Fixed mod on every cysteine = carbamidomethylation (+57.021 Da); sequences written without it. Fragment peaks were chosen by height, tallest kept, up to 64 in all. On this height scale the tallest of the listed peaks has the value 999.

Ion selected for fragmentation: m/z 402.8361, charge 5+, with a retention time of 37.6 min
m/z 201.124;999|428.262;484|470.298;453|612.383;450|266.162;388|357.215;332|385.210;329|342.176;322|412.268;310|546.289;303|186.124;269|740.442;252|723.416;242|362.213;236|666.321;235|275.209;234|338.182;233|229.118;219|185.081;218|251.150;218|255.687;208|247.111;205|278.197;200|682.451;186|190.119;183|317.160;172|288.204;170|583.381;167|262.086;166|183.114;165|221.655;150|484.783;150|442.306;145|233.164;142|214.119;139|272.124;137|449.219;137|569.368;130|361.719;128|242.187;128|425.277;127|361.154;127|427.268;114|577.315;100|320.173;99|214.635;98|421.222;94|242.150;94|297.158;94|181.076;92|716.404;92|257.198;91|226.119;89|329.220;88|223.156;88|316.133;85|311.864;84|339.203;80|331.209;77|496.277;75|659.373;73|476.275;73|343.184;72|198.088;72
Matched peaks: b2 (242.187), y2-H2O (257.198), y2 (275.209), int SIH-H2O (320.173), a3 (329.220), int SIH (338.182), b3-H2O (339.203), b3 (357.215), int VM(ox)N (361.154), y6-H2O 2+ (361.719), y6-NH3 2+ (362.213), y3 (412.268), y7 2+ (427.268), a4 (442.306), b4 (470.298), y8 2+ (484.783), b5 (583.381), y5 (612.383), b6 (682.451), y6-NH3 (723.416), y6 (740.442)
Candidate: LKDIIVM(ox)NVDLQSIHKK
Reliability: 0.99
Formula: C89H156N24O26S | Mass error: +4.9 ppm | Source protein: Intermembrane lipid transfer protein VPS13C (VPS13C, Q709C8) | Residues: 1644-1660 | Protein's organism: Homo sapiens

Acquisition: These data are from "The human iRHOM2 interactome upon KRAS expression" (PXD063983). The sample was prepared from Homo sapiens. The sample: material: cells (anti-HA immunoprecipitate); genotype: empty vector; treatment: GFP control; medium: DMEM high glucose with 10% FBS; extract: anti-HA pull-down, on-bead tryptic digest. The digest was prepared with trypsin. Fragmentation by HCD; spectra measured on Q Exactive.